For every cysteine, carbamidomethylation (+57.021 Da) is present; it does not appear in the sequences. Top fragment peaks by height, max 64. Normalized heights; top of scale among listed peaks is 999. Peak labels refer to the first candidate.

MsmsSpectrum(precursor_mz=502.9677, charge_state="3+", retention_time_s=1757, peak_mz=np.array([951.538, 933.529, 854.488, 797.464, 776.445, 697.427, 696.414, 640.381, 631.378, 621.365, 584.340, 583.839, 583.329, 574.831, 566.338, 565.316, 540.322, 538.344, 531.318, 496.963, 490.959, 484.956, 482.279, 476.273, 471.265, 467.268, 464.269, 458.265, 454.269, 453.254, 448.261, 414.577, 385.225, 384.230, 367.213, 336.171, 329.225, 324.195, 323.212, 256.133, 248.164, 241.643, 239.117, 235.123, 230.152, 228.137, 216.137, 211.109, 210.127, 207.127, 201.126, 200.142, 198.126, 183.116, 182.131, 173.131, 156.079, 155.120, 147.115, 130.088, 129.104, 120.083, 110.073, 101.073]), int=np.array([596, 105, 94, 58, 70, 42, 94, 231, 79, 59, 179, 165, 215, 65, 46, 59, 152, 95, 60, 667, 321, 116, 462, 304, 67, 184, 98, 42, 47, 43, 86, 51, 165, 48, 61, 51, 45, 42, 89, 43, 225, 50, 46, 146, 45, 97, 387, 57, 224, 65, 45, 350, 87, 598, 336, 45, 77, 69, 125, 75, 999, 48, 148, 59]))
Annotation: 147.12 -> y1 +K; 248.16 -> y2 +T; 385.23 -> y3 +H; 482.28 -> y4 +P; 241.64 -> y4 2+; 583.33 -> y5 +T; 696.41 -> y6 +I; 797.46 -> y7 +T; 854.49 -> y8 +G; 951.54 -> y9 +P; 476.27 -> y9 2+; 540.32 -> y10 2+ +K; 583.84 -> y11 2+ +S; 640.38 -> y12 2+ +L; 228.14 -> b2 +QV; 129.10 -> y1-H2O; 130.09 -> y1-NH3; 230.15 -> y2-H2O; 367.21 -> y3-H2O; 464.27 -> y4-H2O; 565.32 -> y5-H2O; 933.53 -> y9-H2O; 467.27 -> y9-H2O 2+; 531.32 -> y10-H2O 2+; 574.83 -> y11-H2O 2+; 631.38 -> y12-H2O 2+; 210.13 -> b2-H2O; 211.11 -> b2-NH3; 323.21 -> b3-H2O; 324.20 -> b3-NH3; 538.34 -> b5-H2O; 454.27 -> b9-NH3 2+; 621.37 -> b12-H2O 2+; 101.07 -> a1; 200.14 -> a2; 496.96 -> precursor-H2O 3+; 173.13 -> internal LS-CO; 183.12 -> internal LS-H2O; 198.13 -> internal SK-H2O; 201.13 -> internal LS; 207.13 -> internal PH-CO; 216.14 -> internal SK; 235.12 -> internal PH; 239.12 -> internal HT; 256.13 -> internal PGT; 329.23 -> internal LSK; 336.17 -> internal TPH; 384.23 -> internal KPGT; 110.07 -> imm. H; 584.34 -> y11 2+ iso1
Proposed peptide: QVLSKPGTITPHTK
Assignment confidence: near certain
PTMs: none
Molecular formula: C67H115N19O20
Error: +16.4 ppm
Protein match: Elongation factor Tu (tuf, A0A2R7ZTT3)
Protein positions: 292-305
Organism: Carnobacterium divergens
Observed mass: 1505.881 Da
Residues whose order the peaks leave open: Q1-V2

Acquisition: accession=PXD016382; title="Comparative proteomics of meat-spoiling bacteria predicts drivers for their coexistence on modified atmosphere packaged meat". Conditions of this sample: material: bacterial cells; medium: meat simulation medium; time: exponential growth phase. Enzyme used for proteolysis: trypsin. Mass spectrometer: Q Exactive HF-X. Fragmentation method: HCD.